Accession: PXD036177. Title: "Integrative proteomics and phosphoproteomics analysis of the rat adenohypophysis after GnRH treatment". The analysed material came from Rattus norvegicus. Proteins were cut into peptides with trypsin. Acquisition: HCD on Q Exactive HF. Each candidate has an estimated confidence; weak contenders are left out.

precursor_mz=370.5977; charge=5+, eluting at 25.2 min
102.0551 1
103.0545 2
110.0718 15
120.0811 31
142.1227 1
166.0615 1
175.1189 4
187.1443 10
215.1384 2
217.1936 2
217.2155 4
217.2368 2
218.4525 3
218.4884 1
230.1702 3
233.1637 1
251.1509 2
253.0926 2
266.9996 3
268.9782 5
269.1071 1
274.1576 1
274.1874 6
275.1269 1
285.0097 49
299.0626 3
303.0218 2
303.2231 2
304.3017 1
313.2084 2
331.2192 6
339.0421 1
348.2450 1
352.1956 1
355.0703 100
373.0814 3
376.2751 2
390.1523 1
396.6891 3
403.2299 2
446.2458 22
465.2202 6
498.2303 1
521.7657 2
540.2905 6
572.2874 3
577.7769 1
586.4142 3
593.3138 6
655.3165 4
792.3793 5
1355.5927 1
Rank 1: [+229.1629]-TDFLTLHHDHEVR (confidence 99%)
PTMs: a TMT 6/10/11-plex tag on the N-terminus | Monoisotopic mass: 1847.9481 Da | Share of listed intensity explained: 37% | Cleavages seen: 12 of 12 | Protein: Sad1 and UNC84 domain containing 1 (Sun1, A0A8I6A5F2) | Protein positions: 588-600 | Species: Rattus norvegicus | Neutral mass: 1847.952 Da | Stretches of unproven order: none
Ion assignments:
mz,ion
102.0551,immonium E
110.0718,immonium H
120.0811,immonium F
175.1189,y1
230.1702,intact tag
274.1874,y2
303.2231,a1
331.2192,b1
352.1956,internal TLH
390.1523,internal HHD
396.6891,y6(2+)
403.2299,y3
446.2458,b2
465.2202,y7(2+)
521.7657,y8(2+)
540.2905,y4
572.2874,y9(2+)
593.3138,b3
655.3165,y5
792.3793,y6